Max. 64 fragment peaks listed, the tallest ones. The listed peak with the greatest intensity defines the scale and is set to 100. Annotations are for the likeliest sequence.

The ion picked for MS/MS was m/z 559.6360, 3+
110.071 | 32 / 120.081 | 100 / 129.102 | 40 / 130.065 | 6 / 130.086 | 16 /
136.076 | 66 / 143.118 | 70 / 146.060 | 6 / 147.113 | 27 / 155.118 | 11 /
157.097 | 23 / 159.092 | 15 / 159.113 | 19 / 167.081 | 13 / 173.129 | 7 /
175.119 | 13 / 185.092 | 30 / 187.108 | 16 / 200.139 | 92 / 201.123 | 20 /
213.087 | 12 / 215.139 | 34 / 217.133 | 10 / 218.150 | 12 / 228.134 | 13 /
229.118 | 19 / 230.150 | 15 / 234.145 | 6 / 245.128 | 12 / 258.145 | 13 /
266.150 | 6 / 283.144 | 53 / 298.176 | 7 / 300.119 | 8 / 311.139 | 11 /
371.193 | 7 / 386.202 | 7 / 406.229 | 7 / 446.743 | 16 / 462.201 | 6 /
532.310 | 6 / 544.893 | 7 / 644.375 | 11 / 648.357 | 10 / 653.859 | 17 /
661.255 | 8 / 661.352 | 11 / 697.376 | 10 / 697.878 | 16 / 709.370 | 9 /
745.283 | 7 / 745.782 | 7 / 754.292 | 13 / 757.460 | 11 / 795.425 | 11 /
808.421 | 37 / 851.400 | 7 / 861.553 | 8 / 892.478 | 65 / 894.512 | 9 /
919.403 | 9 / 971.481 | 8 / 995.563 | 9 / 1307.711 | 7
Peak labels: y(1) +K = 147.113, y(4)++ +QQQ = 266.150, y(5) +L = 644.375, y(6) +L = 757.460, y(7) +H = 894.512, y(8) +T = 995.563, y(11)++ +PDV = 653.859, y(12)++ +S = 697.376, b(2) +PS = 185.092, b(4) +VS = 371.193, y(1)-H2O = 129.102, y(1)-NH3 = 130.086, y(2)-NH3 = 258.145, y(3)-NH3 = 386.202, b(2)-H2O = 167.081, a(2) = 157.097, immonium H = 110.071, y(12)++ isotope = 697.878
Match: PSVSPDVTHLLQQQK - 99%
Error: -1.9 ppm
Backbone bonds with an ion: 9 of 14
From protein: Retinal-specific phospholipid-transporting ATPase ABCA4 (ABCA4, F1MWM0)
Taxon: Bos taurus
Stretches of unproven order: P1-S2, P5-V7

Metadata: Sample origin: Bos taurus. Recorded for this sample: material: rod outer segment membranes. Digestion of the proteins employed trypsin. Tandem mass spectra were obtained on Orbitrap Exploris 480 by means of HCD fragmentation.